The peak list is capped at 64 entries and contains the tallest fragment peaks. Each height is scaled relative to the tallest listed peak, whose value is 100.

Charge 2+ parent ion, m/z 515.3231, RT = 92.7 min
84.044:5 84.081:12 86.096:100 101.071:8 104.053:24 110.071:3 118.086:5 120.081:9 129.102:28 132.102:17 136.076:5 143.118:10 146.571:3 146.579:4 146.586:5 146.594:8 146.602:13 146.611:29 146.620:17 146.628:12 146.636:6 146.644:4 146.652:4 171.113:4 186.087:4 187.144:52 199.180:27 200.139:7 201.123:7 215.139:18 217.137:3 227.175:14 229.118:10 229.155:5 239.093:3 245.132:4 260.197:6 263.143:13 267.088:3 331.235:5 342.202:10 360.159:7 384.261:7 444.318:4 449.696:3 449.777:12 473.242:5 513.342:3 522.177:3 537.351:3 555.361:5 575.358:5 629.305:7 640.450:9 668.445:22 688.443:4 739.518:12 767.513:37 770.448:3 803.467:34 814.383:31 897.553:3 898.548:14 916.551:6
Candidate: LLDLMIAKI
Match confidence: 99%
Modified residues: none
Calculated monoisotopic mass: 1028.6304 Da
Error: +1.2 ppm
Matched intensity: 40%
Cleavages seen: 8 of 8
From protein: Ataxin-10 (ATXN10, Q9UBB4)
Observed mass: 1028.632 Da
Order not fixed by the main ion series: none
Assignments: 132.102 (y1), 260.197 (y2), 331.235 (y3), 444.318 (y4), 575.358 (y5), 688.443 (y6), 803.467 (y7), 916.551 (y8), 227.175 (b2), 342.202 (b3), 770.448 (b7), 898.548 (b8), 449.777 (b8 2+), 199.180 (a2), 360.159 (internal-DLM), 473.242 (internal-LDLM), 84.081 (imm(K-NH3)), 86.096 (imm(L/I)), 104.053 (imm(M))

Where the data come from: Sampled organism(s): Homo sapiens. Sample details: run type: fraction series; strain: SK-N-MC expressing HLA-A*02:01; material: cells; health: Ewing sarcoma; treatment: interferon gamma; dose: 100 IU/mL; time: 24 h; extract: HLA class I peptides (bb7.2 immunoprecipitation); fraction: 9. No enzymatic digestion preceded the measurement of these peptides. The instrument was Orbitrap Fusion, and the fragmentation method was HCD.